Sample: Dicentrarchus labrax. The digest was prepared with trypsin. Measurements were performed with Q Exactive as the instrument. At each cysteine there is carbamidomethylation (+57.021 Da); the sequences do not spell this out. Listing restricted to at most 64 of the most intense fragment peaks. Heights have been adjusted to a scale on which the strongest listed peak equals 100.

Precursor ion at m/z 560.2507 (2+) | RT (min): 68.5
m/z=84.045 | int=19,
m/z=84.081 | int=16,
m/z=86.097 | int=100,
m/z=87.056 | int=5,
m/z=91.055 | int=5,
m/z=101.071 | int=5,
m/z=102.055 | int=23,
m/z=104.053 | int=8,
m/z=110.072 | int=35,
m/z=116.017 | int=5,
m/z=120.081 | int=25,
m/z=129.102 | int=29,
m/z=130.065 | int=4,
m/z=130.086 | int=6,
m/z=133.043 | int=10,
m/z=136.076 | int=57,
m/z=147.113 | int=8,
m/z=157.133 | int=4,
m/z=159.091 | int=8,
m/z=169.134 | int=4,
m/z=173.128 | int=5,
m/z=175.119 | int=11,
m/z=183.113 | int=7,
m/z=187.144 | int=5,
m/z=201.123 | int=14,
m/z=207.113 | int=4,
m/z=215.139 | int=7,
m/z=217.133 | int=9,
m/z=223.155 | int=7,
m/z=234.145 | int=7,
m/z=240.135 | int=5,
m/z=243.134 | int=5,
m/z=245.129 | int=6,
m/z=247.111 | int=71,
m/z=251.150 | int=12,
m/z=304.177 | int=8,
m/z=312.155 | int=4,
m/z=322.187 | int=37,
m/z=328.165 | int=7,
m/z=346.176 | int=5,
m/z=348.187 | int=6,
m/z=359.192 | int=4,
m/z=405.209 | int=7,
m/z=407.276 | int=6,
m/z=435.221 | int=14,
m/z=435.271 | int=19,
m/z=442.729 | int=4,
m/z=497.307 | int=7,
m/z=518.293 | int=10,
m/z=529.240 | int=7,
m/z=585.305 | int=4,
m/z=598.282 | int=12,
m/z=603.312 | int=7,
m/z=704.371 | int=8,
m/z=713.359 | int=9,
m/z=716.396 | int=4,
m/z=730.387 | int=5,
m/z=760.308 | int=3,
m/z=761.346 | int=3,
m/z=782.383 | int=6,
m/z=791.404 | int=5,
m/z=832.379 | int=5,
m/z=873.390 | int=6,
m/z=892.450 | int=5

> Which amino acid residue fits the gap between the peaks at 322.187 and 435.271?
Observed 113.084, residue mass 113.084, matched to leucine or isoleucine (L/I).

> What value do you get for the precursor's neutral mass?
Result 1118.487 Da; calc: (m/z − 1.00728) × 2.

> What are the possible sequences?
AIHIYDCPM (strong, 95%)

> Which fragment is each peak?
imm L/I 86.097; y2 247.111; imm Y 136.076; b3 322.187; imm H 110.072; b4 435.271; IH internal 251.150; imm C(cam) 133.043; b6 713.359; imm M 104.053; b3-H2O 304.177; IH-CO internal 223.155; HIYD internal 529.240; b7 873.390; a4 407.276; a2 157.133

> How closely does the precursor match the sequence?
We calculate m/z 560.2517, so the error is -1.8 ppm.

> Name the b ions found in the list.
b3, b4, b6 and b7.